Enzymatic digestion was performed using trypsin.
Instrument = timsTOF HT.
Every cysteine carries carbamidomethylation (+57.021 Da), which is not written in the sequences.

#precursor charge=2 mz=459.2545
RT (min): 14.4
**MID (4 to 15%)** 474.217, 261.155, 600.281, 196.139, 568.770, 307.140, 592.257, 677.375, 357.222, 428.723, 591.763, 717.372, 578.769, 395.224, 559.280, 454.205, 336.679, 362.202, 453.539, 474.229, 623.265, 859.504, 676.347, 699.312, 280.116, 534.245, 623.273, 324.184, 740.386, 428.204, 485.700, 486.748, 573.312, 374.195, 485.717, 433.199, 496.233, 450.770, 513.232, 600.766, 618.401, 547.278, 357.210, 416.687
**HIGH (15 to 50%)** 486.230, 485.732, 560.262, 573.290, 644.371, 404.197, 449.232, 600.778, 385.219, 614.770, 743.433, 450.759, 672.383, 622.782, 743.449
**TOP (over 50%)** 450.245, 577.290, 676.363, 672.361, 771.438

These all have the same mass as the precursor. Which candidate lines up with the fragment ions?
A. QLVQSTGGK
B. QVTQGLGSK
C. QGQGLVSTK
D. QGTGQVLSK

A. Matched b and y ions by option: 6 for A, 1 for B, 1 for C and 1 for D.

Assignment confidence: 0.99
Fragment assignments:
261.155  y3
362.202  y4
395.224  y8 2+
449.232  y5
450.245  parent-H2O 2+
559.280  y6-H2O
560.262  y6-NH3
577.290  y6
676.363  y7
771.438  y8-H2O